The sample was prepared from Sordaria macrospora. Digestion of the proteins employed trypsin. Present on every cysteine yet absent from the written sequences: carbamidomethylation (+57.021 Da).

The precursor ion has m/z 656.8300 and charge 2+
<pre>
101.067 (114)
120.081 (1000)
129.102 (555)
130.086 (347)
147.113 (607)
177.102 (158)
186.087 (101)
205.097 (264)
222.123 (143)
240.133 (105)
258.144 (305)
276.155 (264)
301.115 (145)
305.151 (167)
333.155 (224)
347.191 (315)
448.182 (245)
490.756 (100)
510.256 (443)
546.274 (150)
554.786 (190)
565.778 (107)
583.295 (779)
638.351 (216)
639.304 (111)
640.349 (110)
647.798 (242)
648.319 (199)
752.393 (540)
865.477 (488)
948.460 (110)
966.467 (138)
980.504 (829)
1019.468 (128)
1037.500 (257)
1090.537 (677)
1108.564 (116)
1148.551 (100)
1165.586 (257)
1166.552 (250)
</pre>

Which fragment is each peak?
[(120.081, "Imm-F"), (980.504, "y8"), (583.295, "y10 2+"), (147.113, "y1"), (129.102, "y1-H2O"), (752.393, "y6"), (865.477, "y7"), (510.256, "y4"), (130.086, "y1-NH3"), (347.191, "y3"), (258.144, "y2-H2O"), (276.155, "y2"), (205.097, "b2"), (1037.500, "b9"), (1165.586, "y10"), (1166.552, "b10"), (448.182, "b4"), (333.155, "b3"), (638.351, "y5"), (648.319, "prec-NH3 2+"), (554.786, "y9 2+"), (177.102, "a2"), (546.274, "y9-NH3 2+"), (301.115, "int GQD"), (966.467, "b8"), (1108.564, "y9"), (948.460, "b8-H2O"), (186.087, "int GQ"), (490.756, "y8 2+")]

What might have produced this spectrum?
FGQDLNKYAEK
Chance of being right: 0.99

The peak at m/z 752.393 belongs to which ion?
For m/z 752.393, the assignment is y6: the last 6 residues (NKYAEK), charge 1+.